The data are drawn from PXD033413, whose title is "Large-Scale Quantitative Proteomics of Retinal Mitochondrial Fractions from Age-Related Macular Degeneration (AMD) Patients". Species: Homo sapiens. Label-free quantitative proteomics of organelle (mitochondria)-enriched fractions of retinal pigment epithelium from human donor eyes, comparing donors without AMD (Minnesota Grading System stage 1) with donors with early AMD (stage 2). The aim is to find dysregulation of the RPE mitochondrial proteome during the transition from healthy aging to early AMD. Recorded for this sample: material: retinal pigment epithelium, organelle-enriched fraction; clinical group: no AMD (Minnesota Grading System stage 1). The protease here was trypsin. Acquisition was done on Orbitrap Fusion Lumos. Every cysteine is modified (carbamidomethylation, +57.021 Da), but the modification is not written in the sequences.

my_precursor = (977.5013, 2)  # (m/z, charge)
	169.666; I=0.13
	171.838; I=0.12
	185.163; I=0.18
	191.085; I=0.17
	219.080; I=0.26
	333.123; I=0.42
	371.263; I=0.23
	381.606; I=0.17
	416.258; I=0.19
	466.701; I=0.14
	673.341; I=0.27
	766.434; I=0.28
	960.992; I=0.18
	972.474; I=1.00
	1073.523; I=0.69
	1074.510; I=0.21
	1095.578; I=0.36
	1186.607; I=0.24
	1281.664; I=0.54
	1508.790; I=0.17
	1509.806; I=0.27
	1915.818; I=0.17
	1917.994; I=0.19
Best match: SMNINLWSEITELLYK [strong]
Mods: none
Formula: C89H140N20O27S
Cleavages seen: 6 of 15
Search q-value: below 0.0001
Ion assignments:
	169.666; I=0.13 [?]
	171.838; I=0.12 [?]
	185.163; I=0.18 [?]
	191.085; I=0.17 [a2]
	219.080; I=0.26 [b2]
	333.123; I=0.42 [b3]
	371.263; I=0.23 [?]
	381.606; I=0.17 [?]
	416.258; I=0.19 [?]
	466.701; I=0.14 [?]
	673.341; I=0.27 [b6]
	766.434; I=0.28 [y6]
	960.992; I=0.18 [?]
	972.474; I=1.00 [?]
	1073.523; I=0.69 [?]
	1074.510; I=0.21 [?]
	1095.578; I=0.36 [y9]
	1186.607; I=0.24 [?]
	1281.664; I=0.54 [y10]
	1508.790; I=0.17 [y12]
	1509.806; I=0.27 [?]
	1915.818; I=0.17 [?]
	1917.994; I=0.19 [?]